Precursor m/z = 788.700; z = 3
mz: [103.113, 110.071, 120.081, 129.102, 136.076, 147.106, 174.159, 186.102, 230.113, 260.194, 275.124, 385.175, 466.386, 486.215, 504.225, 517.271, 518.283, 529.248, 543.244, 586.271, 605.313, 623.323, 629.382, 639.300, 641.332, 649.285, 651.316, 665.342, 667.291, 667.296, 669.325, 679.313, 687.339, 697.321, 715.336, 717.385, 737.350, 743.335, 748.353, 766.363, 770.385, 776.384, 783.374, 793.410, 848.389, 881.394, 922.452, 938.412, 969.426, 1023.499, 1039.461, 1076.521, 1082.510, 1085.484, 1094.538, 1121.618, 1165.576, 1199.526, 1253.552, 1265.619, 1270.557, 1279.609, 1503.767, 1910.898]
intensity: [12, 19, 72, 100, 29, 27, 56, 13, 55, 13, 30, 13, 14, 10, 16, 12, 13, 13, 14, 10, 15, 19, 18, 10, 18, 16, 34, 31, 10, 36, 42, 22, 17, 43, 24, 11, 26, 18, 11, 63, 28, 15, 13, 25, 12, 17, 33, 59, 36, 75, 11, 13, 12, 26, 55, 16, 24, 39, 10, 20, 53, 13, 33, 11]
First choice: HHQTYVN[Deamidated]GFNAATEQFEELK
Certainty: 99%
Modified residues: deamidation on N7 | Elemental formula: C105H150N28O35 | Theoretical neutral mass: 2363.0818 Da | Explained intensity: 60% | Residues the ladder does not order: Q3-T4, L19-K20
Annotated peaks: y1-H2O (129.102) | y8 (1023.499) | F immonium (120.081) | b6 (766.363) | b8 (938.412) | y9 (1094.538) | int(QT) (230.113) | b11 (1270.557) | b10 (1199.526) | b5 (667.296) | y7 (922.452) | y5 (665.342) | b2 (275.124) | Y immonium (136.076) | b9 (1085.484) | y6 (793.410) | y10 (1165.576) | H immonium (110.071) | b7 (881.394) | b4 (504.225) | b5-H2O (649.285) | y6-NH3 (776.384) | b9²⁺ (543.244) | y11 (1279.609) | y9-H2O (1076.521) | y2 (260.194) | y4 (518.283) | b3-H2O (385.175) | b6-H2O (748.353) | b4-H2O (486.215) | a5 (639.300)

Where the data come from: The protein sample was treated with trypsin for digestion.